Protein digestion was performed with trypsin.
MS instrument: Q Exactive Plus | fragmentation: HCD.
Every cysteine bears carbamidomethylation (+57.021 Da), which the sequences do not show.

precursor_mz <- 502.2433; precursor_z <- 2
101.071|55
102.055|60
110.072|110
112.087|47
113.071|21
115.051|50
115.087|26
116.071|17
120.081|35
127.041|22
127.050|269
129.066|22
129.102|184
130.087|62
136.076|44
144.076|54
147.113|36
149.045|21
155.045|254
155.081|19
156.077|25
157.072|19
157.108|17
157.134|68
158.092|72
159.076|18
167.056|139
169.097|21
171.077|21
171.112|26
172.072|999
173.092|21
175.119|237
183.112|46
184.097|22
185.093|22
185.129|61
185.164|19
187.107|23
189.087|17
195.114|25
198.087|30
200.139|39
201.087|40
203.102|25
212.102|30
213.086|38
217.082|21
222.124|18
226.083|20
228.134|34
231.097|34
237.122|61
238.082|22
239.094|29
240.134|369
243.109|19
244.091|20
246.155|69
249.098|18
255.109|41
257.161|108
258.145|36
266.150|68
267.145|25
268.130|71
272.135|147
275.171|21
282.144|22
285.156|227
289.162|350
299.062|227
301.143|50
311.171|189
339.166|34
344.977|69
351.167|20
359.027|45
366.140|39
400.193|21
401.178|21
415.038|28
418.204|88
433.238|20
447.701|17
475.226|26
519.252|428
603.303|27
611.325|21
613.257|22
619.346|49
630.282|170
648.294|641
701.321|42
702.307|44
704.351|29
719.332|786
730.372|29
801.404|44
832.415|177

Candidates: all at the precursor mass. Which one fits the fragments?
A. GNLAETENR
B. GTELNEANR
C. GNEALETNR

A
Matched fragment ions of the b and y series: 9 for A, 3 for B and 5 for C.

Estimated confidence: 0.99
Fragment assignments:
102.055  imm E
112.087  imm R-NH3
144.076  a2
155.045  b2-NH3
157.108  y1-H2O
157.134  internal-LA-CO
158.092  y1-NH3
172.072  b2
173.092  internal-AE-CO
175.119  y1
185.129  internal-LA
200.139  internal-NL-CO
201.087  internal-AE
203.102  internal-ET-CO
213.086  internal-ET-H2O
226.083  internal-EN-H2O
228.134  internal-NL
231.097  internal-ET
244.091  internal-EN
257.161  a3
267.145  b3-H2O
268.130  b3-NH3
272.135  y2-NH3
285.156  b3
289.162  y2
339.166  b4-NH3
351.167  y6-H2O++
400.193  y3-H2O
401.178  y3-NH3
418.204  y3
519.252  y4
630.282  y5-H2O
648.294  y5
701.321  y6-H2O
702.307  y6-NH3
719.332  y6
832.415  y7